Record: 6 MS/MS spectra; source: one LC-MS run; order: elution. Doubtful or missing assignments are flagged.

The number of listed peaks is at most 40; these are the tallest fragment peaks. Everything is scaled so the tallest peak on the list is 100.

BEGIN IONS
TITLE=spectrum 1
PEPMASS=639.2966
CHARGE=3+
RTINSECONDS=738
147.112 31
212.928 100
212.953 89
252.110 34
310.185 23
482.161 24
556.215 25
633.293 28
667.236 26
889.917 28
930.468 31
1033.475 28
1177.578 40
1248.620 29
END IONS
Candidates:
  HNDDGQATEC(+57.02)LRENKK as its M+1 isotope [fairly high, 90%]
Molecular formula: C75H123N27O30S
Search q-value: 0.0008
Labelled peaks:
ion	m/z
y(1)	147.112
b(2)	252.110
b(4)	482.161
prec-NH3³⁺	633.293
b(6)	667.236
y(7)-NH3	930.468
y(9)	1177.578
y(10)	1248.620

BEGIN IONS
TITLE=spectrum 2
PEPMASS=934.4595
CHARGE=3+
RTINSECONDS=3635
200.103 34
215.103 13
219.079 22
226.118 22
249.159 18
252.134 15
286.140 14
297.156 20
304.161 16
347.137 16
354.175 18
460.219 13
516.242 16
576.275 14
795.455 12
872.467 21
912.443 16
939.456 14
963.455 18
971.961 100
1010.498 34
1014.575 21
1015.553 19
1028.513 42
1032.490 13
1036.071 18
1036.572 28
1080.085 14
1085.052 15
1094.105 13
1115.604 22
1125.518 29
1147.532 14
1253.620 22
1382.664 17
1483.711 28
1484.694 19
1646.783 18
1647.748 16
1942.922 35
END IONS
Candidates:
  GAAM(+15.99)ADVILPGAAYTEKDATYVNTEGR as its M+1 isotope [high, 99%]
Molecular formula: C120H190N32O43S
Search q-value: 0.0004
Labelled peaks:
ion	m/z
b(3)	200.103
internal DV	215.103
internal AM(+15.99)	219.079
internal PGA	226.118
internal ADV	286.140
internal PGAA	297.156
b(4)	347.137
internal PGAAY	460.219
y(5)	576.275
y(8)	939.456
y(18)-NH3²⁺	963.455
y(18)²⁺	971.961
y(9)	1010.498
y(19)²⁺	1028.513
y(20)²⁺	1085.052
y(10)	1125.518
y(11)	1253.620
y(12)	1382.664
y(13)	1483.711
y(14)	1646.783
y(18)	1942.922

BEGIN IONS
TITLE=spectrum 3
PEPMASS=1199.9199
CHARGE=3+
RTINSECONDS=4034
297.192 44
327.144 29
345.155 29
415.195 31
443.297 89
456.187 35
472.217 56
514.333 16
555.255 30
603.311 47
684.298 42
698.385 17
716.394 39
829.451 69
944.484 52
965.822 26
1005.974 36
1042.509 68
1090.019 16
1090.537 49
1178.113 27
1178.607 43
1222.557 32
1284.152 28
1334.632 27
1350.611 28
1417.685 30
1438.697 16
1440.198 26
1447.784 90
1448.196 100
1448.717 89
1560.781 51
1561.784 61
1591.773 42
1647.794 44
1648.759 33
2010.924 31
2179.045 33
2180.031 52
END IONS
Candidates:
  DIWGTEPTEFKLPAPHESPLQYDDSNNAPAKK as its M+2 isotope [fairly high, 90%]
Molecular formula: C161H239N41O53
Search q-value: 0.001
Labelled peaks:
ion	m/z
internal PAK	297.192
internal WGT-H2O	327.144
internal WGT	345.155
b(3)	415.195
y(4)	443.297
b(4)	472.217
y(5)	514.333
b(5)-H2O	555.255
internal PTEFK	603.311
b(6)-H2O	684.298
internal PTEFKL	716.394
y(8)	829.451
y(9)	944.484
y(18)²⁺	1005.974
y(20)²⁺	1090.019
b(21)-H2O²⁺	1178.607
y(11)	1222.557
y(23)²⁺	1284.152
y(12)	1350.611
b(12)	1417.685
y(26)-H2O²⁺	1438.697
y(14)	1560.781
y(14) M+1	1561.784
y(15)	1647.794
y(18)	2010.924
y(20)	2179.045
y(20) M+1	2180.031

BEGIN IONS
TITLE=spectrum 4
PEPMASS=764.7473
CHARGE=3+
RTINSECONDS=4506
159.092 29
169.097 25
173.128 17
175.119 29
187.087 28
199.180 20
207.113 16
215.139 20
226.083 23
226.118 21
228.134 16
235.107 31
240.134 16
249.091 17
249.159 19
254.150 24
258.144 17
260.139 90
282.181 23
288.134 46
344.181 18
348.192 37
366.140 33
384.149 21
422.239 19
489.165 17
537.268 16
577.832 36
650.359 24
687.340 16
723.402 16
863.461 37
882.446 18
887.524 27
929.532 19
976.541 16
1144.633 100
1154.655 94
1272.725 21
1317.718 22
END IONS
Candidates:
  TWQM(+15.99)TEILKPAIVNLDFQK as its M+1 isotope [fairly high, 90%]
Molecular formula: C105H167N25O30S
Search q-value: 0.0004
Labelled peaks:
ion	m/z
imm W	159.092
y(2)-NH3	258.144
a(2)	260.139
internal PAI	282.181
b(2)	288.134
internal TEI	344.181
y(3)	422.239
y(4)	537.268
y(7)	863.461
y(8)	976.541
y(10)	1144.633
y(11)	1272.725

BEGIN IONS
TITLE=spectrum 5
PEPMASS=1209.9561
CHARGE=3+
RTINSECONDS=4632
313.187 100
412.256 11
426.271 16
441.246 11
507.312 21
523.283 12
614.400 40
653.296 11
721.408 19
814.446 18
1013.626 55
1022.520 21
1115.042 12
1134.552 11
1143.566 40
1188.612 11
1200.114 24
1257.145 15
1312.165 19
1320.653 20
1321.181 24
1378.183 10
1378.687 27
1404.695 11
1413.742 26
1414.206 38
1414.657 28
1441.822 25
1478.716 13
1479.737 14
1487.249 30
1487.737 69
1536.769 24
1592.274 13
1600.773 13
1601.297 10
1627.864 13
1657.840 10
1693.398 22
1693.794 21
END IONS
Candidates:
  IQALQ(+0.98)VFADQLIGGEHYDADAIEDKRDQVLVR as its M+1 isotope [medium, 70%]
  IQALQVFADQ(+0.98)LIGGEHYDADAIEDKRDQVLVR as its M+1 isotope [very low, 10%]
  IQALQVFADQLIGGEHYDADAIEDKRDQVLVR as its M+2 isotope [very low, 5%]
Deamidation and a 13C precursor both add about 1 Da.
Labelled peaks (first sequence):
ion	m/z
b(3)	313.187
internal QLIG	412.256
b(4)	426.271
y(8)²⁺	507.312
y(5)	614.400
y(12)²⁺	721.408
y(14)²⁺	814.446
y(8)	1013.626
y(19)²⁺	1115.042
y(20)-H2O²⁺	1134.552
y(20)²⁺	1143.566
y(21)²⁺	1200.114
y(23)-NH3²⁺	1312.165
y(23)²⁺	1320.653
y(24)²⁺	1378.183
y(24)²⁺ M+1	1378.687
y(25)-H2O²⁺	1404.695
y(12)	1441.822
y(26)-NH3²⁺	1478.716
y(26)²⁺	1487.249
y(27)²⁺	1536.769
y(28)-H2O²⁺	1592.274
y(28)²⁺	1601.297
y(14)	1627.864
y(29)²⁺	1657.840

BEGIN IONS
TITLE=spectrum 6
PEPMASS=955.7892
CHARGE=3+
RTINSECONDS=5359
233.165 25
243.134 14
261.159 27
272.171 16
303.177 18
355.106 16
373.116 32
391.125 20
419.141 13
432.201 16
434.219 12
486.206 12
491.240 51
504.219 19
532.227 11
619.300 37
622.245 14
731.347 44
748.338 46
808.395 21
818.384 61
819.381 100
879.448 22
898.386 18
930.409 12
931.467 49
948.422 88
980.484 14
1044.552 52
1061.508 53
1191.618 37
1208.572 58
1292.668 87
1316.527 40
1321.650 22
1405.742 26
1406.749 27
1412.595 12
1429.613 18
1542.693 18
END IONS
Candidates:
  YASNADYLSTDDLLLFLEAEQGMQR as its M+2 isotope [high, 99%]
Molecular formula: C125H191N31O44S
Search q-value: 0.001
Labelled peaks:
ion	m/z
internal LF-CO	233.165
internal LE	243.134
internal LF	261.159
y(2)	303.177
internal STDD	419.141
y(3)	434.219
y(4)	491.240
y(5)	619.300
b(6)	622.245
y(6)	748.338
y(7)	819.381
b(8)	898.386
y(8)-H2O	930.409
y(8)	948.422
y(9)	1061.508
y(10)	1208.572
b(12)	1316.527
y(11)	1321.650
b(13)-NH3	1412.595
b(13)	1429.613
b(14)	1542.693

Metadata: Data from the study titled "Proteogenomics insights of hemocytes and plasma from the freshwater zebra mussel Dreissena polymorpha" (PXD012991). Sample organism: Dreissena polymorpha. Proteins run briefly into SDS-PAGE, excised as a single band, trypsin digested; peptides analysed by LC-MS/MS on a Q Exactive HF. The protein sample was treated with trypsin for digestion.